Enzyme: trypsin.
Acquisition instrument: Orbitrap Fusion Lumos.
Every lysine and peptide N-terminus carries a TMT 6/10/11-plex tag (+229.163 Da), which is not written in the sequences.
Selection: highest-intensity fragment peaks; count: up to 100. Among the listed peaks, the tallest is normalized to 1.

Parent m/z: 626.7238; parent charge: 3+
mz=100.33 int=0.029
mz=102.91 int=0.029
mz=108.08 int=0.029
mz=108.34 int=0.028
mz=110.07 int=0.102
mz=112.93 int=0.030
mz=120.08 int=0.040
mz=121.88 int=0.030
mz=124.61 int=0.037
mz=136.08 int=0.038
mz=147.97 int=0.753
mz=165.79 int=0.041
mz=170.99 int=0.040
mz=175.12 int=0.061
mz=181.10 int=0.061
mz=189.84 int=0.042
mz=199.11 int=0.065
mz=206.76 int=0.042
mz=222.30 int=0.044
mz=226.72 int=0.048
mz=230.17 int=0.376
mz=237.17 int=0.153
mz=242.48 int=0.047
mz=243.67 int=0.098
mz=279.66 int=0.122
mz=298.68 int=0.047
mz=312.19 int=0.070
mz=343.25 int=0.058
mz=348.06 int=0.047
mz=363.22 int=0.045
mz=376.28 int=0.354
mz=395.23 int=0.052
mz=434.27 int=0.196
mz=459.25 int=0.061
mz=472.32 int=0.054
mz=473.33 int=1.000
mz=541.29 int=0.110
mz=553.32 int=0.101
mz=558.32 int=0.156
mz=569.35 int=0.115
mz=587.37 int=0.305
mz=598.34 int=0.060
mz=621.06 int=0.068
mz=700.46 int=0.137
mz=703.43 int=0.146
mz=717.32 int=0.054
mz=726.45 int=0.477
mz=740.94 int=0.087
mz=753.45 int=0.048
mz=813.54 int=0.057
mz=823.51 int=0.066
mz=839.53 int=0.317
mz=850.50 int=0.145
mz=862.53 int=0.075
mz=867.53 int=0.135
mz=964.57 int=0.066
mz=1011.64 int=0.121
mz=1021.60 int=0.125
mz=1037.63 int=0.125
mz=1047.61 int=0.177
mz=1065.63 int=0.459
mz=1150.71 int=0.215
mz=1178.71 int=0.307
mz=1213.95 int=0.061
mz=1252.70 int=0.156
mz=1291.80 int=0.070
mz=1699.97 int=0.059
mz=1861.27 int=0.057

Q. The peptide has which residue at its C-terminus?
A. K (lysine).

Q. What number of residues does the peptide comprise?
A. It contains 13 residues.

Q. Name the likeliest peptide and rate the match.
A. GRDPVLPTLLNPK (0.99)

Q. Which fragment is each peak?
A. [(376.28, "y(1)"), (473.33, "y(2)"), (237.17, "y(2) 2+"), (587.37, "y(3)"), (700.46, "y(4)"), (813.54, "y(5)"), (1011.64, "y(7)"), (558.32, "b(3)"), (279.66, "b(3) 2+"), (867.53, "b(6)"), (434.27, "b(6) 2+"), (964.57, "b(7)"), (1065.63, "b(8)"), (1178.71, "b(9)"), (1291.80, "b(10)"), (703.43, "b(11) 2+"), (541.29, "b(3)-NH3"), (850.50, "b(6)-NH3"), (1047.61, "b(8)-H2O"), (839.53, "a(6)"), (1037.63, "a(8)"), (1150.71, "a(9)"), (181.10, "int PT-H2O"), (199.11, "int PT"), (312.19, "int LPT"), (230.17, "intact tag")]